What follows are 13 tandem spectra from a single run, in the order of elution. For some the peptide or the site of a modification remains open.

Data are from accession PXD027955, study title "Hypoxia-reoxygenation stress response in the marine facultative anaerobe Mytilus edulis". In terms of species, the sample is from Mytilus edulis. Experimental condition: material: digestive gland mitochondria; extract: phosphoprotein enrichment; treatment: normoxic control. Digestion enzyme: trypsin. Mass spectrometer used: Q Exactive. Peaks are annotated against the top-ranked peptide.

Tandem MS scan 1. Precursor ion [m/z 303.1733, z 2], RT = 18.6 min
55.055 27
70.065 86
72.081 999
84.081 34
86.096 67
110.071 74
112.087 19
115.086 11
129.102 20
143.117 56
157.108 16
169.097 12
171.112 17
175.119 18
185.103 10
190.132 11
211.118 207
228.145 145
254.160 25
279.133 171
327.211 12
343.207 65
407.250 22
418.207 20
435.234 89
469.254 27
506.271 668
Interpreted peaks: nothing assigned
Assignment: not identified

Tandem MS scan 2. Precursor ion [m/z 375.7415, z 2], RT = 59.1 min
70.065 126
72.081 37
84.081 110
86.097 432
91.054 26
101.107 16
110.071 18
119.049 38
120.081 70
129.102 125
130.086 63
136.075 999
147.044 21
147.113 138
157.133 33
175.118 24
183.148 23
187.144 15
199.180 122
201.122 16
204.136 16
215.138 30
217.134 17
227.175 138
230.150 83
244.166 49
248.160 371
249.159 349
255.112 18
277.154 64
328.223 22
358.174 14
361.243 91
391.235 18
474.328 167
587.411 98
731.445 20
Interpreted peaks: nothing assigned
Assignment: no confident match

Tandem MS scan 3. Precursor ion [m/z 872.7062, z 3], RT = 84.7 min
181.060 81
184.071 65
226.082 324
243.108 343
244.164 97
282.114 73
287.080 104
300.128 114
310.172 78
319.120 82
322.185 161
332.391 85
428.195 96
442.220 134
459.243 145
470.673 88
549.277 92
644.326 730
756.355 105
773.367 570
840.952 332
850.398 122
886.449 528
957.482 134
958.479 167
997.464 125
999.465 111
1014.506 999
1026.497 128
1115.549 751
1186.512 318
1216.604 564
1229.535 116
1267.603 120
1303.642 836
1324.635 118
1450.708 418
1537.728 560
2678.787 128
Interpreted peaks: nothing assigned
Assignment: no peptide assigned

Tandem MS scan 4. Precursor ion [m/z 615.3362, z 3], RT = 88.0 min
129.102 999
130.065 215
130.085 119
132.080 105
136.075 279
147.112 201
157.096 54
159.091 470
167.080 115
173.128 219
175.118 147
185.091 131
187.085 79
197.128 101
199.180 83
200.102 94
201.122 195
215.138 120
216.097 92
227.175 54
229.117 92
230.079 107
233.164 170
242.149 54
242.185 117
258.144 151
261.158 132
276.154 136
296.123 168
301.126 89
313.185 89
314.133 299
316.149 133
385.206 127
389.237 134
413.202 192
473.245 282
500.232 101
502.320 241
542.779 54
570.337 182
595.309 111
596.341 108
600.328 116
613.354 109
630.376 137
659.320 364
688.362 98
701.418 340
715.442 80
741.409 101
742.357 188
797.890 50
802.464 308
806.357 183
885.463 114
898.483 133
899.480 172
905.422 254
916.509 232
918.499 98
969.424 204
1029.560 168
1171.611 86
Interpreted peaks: nothing assigned
Assignment: unassigned

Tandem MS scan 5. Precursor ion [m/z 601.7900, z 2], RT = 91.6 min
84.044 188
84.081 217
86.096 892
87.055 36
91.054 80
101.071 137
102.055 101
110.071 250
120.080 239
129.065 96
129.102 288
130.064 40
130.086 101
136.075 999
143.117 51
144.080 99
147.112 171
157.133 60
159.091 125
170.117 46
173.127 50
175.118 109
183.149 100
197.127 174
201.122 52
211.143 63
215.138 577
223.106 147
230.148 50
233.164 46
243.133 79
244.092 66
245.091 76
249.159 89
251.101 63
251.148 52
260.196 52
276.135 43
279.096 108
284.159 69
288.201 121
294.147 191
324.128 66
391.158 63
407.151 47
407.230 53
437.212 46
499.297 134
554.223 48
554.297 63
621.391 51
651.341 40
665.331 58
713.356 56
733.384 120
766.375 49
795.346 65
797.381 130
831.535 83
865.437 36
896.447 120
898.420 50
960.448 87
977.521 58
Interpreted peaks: nothing assigned
Assignment: none found

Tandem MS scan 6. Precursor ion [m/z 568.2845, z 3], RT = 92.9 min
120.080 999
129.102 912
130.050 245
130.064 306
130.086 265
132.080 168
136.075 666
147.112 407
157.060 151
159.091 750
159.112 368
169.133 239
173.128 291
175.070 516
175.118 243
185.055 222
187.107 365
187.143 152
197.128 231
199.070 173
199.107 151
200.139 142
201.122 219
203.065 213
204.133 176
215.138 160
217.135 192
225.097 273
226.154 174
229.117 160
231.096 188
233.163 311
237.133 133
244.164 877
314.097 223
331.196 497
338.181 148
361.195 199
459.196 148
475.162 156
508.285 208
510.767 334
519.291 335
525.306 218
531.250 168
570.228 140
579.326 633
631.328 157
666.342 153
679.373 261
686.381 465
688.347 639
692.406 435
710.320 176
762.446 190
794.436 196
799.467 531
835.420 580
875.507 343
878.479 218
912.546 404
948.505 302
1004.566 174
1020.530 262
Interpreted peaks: nothing assigned
Assignment: unidentified

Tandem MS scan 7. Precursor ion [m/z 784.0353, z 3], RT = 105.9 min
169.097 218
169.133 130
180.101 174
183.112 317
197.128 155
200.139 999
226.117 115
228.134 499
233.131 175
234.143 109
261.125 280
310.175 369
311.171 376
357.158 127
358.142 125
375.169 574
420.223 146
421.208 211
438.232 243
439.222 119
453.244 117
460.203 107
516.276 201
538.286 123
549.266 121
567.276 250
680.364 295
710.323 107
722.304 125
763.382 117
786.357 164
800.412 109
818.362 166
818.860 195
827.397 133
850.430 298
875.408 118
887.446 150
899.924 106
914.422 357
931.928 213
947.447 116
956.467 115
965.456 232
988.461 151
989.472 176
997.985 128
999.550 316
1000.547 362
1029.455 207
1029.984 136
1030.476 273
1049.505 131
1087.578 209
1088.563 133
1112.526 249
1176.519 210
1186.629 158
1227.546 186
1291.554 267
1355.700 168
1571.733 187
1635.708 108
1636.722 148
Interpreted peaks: nothing assigned
Assignment: no confident match

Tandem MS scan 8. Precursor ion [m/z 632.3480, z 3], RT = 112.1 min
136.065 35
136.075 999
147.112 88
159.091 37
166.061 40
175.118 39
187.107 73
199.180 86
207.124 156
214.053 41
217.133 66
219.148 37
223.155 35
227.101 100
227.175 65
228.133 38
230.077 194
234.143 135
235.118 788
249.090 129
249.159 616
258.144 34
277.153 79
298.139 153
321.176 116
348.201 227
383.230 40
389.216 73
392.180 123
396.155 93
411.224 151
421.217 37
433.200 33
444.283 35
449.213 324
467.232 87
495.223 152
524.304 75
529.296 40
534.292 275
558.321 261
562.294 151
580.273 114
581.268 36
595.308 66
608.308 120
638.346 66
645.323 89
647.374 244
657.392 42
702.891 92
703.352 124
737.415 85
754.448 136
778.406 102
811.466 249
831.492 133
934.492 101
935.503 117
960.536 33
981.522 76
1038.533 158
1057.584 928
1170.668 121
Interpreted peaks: nothing assigned
Assignment: no peptide assigned

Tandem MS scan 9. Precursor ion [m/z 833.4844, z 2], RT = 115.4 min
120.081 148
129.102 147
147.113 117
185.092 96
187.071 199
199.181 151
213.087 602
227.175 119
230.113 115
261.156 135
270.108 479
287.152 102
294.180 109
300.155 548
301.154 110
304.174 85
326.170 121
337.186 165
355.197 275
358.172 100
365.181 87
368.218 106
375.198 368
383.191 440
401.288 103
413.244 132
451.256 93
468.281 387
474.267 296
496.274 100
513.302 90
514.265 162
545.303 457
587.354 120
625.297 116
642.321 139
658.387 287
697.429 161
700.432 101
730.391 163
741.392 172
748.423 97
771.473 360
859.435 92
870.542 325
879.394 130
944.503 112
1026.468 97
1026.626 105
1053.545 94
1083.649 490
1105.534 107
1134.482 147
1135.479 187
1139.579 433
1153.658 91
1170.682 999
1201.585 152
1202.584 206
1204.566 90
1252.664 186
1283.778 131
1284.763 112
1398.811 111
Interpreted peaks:
  474.267 y4
  587.354 y5
  700.432 y6
Assignment: LNLNVANINLIAVER
Chance of being right: 0.25
Alternative assignments: -

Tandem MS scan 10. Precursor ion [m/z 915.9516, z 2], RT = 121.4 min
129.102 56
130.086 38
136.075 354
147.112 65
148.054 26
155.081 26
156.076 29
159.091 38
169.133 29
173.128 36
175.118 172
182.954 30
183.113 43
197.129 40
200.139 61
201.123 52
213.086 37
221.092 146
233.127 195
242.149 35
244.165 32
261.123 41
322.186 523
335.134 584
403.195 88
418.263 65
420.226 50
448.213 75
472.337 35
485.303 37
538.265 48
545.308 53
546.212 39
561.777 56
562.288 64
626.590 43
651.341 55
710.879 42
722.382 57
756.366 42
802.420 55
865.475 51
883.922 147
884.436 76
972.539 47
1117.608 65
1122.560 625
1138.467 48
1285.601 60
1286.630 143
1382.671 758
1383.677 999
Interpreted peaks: nothing assigned
Assignment: unidentified

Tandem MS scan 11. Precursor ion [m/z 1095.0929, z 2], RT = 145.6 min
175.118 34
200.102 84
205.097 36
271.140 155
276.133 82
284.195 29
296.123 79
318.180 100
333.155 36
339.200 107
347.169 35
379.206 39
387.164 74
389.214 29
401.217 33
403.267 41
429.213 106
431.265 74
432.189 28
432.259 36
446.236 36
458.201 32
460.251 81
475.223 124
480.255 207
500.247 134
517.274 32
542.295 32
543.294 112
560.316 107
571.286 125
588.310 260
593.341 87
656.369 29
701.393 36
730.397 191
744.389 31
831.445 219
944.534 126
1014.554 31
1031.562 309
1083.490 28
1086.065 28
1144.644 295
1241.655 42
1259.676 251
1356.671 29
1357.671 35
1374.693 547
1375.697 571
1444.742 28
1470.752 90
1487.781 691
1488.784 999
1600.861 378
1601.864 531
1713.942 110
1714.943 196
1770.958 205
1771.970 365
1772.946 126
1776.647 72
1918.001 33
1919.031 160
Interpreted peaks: nothing assigned
Assignment: unassigned

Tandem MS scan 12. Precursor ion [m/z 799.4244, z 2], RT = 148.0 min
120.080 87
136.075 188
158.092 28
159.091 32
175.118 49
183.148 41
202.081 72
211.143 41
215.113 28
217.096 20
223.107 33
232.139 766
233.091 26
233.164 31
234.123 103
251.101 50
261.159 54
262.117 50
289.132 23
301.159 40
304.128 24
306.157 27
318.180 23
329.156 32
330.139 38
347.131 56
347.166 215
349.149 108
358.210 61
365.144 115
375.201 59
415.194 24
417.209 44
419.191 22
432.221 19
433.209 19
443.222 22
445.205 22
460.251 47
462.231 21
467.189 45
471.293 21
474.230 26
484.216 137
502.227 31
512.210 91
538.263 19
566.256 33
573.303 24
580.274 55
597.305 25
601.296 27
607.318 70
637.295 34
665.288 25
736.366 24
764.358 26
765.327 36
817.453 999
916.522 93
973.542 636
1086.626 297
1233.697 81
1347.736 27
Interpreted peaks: nothing assigned
Assignment: unassigned

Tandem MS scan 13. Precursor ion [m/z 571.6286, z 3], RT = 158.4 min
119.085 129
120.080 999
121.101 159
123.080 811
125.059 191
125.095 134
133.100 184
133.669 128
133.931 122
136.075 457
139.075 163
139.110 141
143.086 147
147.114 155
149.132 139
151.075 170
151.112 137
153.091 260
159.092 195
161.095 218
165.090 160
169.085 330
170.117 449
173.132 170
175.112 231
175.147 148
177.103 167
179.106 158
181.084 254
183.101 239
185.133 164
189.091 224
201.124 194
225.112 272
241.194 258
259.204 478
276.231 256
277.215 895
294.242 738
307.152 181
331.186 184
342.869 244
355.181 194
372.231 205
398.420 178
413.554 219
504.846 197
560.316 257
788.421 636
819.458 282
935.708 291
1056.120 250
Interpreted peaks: nothing assigned
Assignment: none found